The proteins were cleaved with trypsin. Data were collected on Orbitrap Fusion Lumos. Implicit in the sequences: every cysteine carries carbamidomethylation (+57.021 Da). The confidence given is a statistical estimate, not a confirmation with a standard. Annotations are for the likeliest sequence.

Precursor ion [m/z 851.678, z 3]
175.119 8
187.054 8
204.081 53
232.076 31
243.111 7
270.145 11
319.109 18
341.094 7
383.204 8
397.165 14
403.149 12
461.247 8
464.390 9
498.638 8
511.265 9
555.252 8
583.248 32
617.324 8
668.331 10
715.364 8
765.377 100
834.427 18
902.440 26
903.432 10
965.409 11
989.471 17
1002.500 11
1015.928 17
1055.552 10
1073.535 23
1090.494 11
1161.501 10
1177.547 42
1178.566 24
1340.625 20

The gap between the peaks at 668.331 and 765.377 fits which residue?
A difference of 97.046 is observed; it matches proline (P), residue mass 97.053.

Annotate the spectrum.
175.119 y1; 668.331 y5; 765.377 y6; 902.440 y7; 989.471 y8; 1090.494 y9; 1177.547 y10; 1340.625 y11; 965.409 y16^2; 1015.928 y17^2; 1161.501 y20^2; 232.076 b2; 319.109 b3; 204.081 a2; 403.149 TGED internal

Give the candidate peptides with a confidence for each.
CASGFTGEDCQYSTSHPCFVSR (high)